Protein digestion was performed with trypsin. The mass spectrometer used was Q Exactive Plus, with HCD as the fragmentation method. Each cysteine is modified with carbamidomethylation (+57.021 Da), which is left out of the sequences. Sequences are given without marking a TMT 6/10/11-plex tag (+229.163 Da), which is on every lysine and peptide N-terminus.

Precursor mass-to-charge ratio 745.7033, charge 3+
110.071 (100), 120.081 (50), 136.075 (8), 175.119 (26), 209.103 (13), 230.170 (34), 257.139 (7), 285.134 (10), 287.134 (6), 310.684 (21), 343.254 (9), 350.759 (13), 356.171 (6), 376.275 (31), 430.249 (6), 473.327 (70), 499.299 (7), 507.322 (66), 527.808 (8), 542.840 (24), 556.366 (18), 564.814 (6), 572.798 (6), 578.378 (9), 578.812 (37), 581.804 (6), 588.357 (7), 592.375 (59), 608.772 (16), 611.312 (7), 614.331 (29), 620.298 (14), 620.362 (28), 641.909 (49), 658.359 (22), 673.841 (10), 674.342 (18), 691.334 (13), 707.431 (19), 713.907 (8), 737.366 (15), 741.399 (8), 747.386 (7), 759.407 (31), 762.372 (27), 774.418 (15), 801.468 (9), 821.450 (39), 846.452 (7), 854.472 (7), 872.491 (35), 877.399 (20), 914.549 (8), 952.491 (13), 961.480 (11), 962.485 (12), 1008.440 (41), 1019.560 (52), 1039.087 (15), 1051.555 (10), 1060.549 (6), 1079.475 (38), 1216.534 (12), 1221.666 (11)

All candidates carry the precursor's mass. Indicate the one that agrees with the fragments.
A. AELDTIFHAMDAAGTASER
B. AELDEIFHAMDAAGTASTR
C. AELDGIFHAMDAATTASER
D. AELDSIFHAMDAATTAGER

A

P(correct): 0.99
Peak labels: H immonium 110.071, b7 1019.560, F immonium 120.081, y10 1008.440, y11 1079.475, b8²⁺ 578.812, b6 872.491, whole tag 230.170, b5 759.407, b9²⁺ 614.331, y8 762.372, y1 175.119, b4 658.359, y9 877.399, y12²⁺ 608.772, b11²⁺ 737.366, y6 620.298, internal HA 209.103, y7 691.334, y12 1216.534, internal FH 285.134, b5-H2O 741.399, internal FH-CO 257.139, b6-H2O 854.472, y2-NH3 287.134, b2 430.249, internal FHA 356.171
Probably co-isolated: LKPTDAVVMPLTFTSR (3+, m/z 745.44): y5 611.312, y7 821.450, y8 952.491, y9 1051.555, y11 1221.666